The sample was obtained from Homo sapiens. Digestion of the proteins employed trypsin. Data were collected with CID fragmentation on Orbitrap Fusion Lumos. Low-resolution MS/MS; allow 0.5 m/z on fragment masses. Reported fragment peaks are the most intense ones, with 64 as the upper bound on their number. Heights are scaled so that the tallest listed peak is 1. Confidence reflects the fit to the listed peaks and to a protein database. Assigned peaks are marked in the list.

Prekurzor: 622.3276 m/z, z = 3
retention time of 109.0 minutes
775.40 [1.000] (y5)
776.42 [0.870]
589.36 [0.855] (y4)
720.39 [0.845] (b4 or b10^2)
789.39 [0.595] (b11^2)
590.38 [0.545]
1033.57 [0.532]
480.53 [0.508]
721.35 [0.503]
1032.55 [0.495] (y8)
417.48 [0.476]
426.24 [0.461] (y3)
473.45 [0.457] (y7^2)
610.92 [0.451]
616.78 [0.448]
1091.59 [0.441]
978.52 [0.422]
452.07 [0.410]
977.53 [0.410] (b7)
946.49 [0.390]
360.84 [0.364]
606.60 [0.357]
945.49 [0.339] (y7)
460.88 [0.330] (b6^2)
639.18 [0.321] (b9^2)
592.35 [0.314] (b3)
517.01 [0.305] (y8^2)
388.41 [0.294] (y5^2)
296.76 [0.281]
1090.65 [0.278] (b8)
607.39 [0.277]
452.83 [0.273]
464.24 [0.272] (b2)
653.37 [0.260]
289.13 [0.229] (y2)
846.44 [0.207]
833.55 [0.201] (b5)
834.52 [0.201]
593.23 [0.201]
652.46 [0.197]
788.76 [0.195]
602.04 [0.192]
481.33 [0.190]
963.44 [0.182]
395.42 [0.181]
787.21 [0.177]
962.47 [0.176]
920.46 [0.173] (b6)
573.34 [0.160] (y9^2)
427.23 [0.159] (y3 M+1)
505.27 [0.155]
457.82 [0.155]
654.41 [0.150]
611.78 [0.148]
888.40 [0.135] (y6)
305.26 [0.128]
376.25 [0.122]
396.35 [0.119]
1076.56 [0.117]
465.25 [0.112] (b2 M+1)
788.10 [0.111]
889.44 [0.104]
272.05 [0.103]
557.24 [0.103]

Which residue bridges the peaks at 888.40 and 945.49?
Observed 57.09, residue mass 57.02, matched to glycine (G).

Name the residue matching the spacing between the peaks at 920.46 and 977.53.
Delta = 57.07; match: glycine (G) (residue mass 57.02).

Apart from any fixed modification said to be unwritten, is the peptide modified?
Yes, the peptide bears a TMT 6/10/11-plex tag on the N-terminus.

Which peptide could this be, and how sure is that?
(tmt)-AYQQLSGLWYHNR (confident, 99%)

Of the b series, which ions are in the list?
b2, b3, b5, b6, b7, b8, b9 and b11.

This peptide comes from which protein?
Zinc finger and BTB domain-containing protein 40 (ZBTB40, Q9NUA8), residues 1014 to 1026.

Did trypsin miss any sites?
None.